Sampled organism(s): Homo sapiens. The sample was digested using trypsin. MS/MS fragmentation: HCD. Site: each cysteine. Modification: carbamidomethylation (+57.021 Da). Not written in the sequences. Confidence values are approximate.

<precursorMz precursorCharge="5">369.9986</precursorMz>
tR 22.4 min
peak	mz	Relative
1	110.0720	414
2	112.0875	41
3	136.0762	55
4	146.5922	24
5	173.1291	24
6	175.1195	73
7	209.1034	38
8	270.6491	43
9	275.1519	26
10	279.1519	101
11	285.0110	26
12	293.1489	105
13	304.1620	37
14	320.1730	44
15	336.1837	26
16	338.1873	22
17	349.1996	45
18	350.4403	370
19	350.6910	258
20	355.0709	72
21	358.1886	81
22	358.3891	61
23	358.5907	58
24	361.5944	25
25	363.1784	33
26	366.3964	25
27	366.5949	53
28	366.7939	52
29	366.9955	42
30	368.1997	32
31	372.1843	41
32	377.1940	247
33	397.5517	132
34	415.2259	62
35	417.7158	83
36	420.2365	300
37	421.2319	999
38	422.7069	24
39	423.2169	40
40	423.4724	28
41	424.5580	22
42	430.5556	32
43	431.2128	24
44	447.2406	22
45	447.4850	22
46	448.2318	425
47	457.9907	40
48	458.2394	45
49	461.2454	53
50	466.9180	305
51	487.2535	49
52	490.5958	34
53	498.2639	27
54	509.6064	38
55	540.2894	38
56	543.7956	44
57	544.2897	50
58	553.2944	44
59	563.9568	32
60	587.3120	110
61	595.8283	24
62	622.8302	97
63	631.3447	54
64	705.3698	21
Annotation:
- y1, 175.12
- y2, 304.16
- y5++, 336.18
- y6++, 417.72
- y9++, 595.83
- y9+++, 397.55
- y10++, 631.34
- y10+++, 421.23
- y11+++, 466.92
- y12+++, 490.60
- y13+++, 509.61
- y14+++, 563.96
- b2, 320.17
- b3, 377.19
- b4, 448.23
- b5++, 293.15
- b7++, 372.18
- b9+++, 338.19
- b11+++, 430.56
- y4-NH3, 540.29
- y4-NH3++, 270.65
- y7-NH3++, 487.25
- y8-NH3++, 543.80
- y9-NH3++, 587.31
- y10-NH3++, 622.83
- b7-H2O++, 363.18
- b9-NH3++, 498.26
- a3, 349.20
- a4, 420.24
- parent-H2O^5, 366.40
- parent-NH3^5, 366.59
- AH internal, 209.10
- H immonium, 110.07
- R-NH3 immonium, 112.09
- Y immonium, 136.08
- parent-NH3^5 isotope, 366.79
- parent-NH3^5 2nd isotope, 367.00
Top hit: RYGAHASLRYNPRER
Estimated probability: 99%
Competing matches: none in contention
Modifications: none | Theoretical neutral mass: 1844.9506 Da | Mass error: +3.2 ppm | Matched intensity: 72% | Bonds covered: 12 of 14 | Source protein: Olfactomedin-like protein 3 (OLFML3, Q9NRN5) | Neutral mass: 1844.957 Da | Order not shown by the fragments: L8-R9, P12-R13